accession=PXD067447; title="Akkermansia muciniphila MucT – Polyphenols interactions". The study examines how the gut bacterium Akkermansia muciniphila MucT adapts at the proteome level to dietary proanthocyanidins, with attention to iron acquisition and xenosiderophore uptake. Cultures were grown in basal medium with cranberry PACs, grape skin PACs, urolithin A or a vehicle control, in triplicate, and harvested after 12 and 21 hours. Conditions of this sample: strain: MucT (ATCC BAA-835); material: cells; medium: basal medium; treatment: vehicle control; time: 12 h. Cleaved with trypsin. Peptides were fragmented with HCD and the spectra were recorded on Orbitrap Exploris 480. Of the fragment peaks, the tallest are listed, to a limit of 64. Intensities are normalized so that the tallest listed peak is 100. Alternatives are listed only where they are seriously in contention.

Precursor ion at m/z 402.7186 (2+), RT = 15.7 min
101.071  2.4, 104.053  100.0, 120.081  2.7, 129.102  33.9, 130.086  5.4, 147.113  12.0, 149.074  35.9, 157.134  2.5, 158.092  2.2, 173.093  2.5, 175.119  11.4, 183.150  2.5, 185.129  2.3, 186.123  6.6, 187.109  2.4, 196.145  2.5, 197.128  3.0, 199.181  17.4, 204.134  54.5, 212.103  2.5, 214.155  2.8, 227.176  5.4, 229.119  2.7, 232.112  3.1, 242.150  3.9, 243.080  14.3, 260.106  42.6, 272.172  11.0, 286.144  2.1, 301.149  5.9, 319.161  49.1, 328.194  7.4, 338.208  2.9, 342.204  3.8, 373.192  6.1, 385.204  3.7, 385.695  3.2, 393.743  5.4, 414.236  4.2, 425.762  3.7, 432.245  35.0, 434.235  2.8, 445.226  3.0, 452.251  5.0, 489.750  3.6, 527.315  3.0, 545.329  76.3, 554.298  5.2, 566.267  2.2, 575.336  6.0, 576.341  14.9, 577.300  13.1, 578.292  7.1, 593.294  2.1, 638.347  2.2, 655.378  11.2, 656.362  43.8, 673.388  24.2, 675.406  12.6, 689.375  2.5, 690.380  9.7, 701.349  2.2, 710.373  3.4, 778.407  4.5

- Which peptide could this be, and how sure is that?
  MQIIDGK (very high)

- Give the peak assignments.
  147.11 (y1) | 204.13 (y2) | 319.16 (y3) | 432.25 (y4) | 545.33 (y5) | 673.39 (y6) | 260.11 (b2) | 373.19 (b3) | 129.10 (y1-H2O) | 130.09 (y1-NH3) | 186.12 (y2-H2O) | 187.11 (y2-NH3) | 301.15 (y3-H2O) | 414.24 (y4-H2O) | 527.32 (y5-H2O) | 655.38 (y6-H2O) | 656.36 (y6-NH3) | 328.19 (y6-H2O^2) | 243.08 (b2-NH3) | 232.11 (a2) | 199.18 (int(II-CO)) | 214.16 (int(QI-CO)) | 227.18 (int(II)) | 229.12 (int(ID)) | 242.15 (int(QI)) | 342.20 (int(IID)) | 101.07 (immonium Q) | 104.05 (immonium M)

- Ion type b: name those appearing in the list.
  b2 and b3.

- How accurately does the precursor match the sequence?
  By calculation the m/z is 402.7178, which means an error of +1.9 ppm.